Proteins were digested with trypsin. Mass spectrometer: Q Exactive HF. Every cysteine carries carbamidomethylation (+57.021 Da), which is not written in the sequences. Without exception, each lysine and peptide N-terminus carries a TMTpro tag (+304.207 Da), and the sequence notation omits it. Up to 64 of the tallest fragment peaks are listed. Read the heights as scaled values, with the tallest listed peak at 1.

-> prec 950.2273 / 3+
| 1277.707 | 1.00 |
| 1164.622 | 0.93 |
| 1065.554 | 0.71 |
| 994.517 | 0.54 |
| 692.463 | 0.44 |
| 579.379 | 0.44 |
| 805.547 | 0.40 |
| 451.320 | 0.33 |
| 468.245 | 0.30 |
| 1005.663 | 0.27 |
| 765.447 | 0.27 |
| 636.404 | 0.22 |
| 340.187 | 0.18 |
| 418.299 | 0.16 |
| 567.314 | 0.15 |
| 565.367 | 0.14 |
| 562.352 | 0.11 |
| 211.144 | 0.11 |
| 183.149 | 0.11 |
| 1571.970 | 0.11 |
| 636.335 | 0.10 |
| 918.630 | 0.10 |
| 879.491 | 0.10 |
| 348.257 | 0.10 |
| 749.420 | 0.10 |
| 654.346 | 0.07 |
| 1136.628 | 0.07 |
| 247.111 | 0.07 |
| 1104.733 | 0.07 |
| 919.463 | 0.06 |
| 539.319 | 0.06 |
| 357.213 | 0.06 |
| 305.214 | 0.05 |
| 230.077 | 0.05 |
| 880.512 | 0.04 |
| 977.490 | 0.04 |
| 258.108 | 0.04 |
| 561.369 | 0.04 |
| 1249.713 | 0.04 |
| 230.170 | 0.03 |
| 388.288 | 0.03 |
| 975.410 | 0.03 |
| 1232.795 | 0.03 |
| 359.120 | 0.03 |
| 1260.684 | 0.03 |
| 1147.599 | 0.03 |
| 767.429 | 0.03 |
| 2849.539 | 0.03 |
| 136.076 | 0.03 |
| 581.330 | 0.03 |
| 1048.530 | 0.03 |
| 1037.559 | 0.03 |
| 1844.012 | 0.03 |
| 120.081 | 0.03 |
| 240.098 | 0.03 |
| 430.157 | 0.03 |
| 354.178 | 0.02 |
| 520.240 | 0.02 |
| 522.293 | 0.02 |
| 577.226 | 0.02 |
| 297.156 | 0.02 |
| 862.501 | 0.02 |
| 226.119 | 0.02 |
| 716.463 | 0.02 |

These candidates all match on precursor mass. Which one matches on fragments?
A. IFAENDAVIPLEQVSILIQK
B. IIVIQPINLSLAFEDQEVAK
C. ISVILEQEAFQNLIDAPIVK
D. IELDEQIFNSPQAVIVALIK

A; IFAENDAVIPLEQVSILIQK. How many b and y ions match? 19 for A, 2 for B, 2 for C and 2 for D.

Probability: 99%
Peaks accounted for: b9+ (1277.707); b8+ (1164.622); b7+ (1065.554); b6+ (994.517); y3+ (692.463); y2+ (579.379); y4+ (805.547); y1+ (451.320); internal PLEQ (468.245); y6+ (1005.663); b4+ (765.447); b3+ (636.404); internal PLE (340.187); b1+ (418.299); internal PLEQV (567.314); b2+ (565.367); y2-NH3+ (562.352); internal IP (211.144); internal IP-CO (183.149); y11+ (1571.970); y5+ (918.630); b5+ (879.491); internal PLEQVS (654.346); a8+ (1136.628); y7+ (1104.733); tag ion (305.214); internal ND (230.077); b6-NH3+ (977.490); internal EQ (258.108); y2-H2O+ (561.369); a9+ (1249.713); y8+ (1232.795); internal END (359.120); b9-NH3+ (1260.684); b8-NH3+ (1147.599); b7-NH3+ (1048.530); a7+ (1037.559); b14+ (1844.012); imm F (120.081); internal EQ-H2O (240.098); internal AEND (430.157)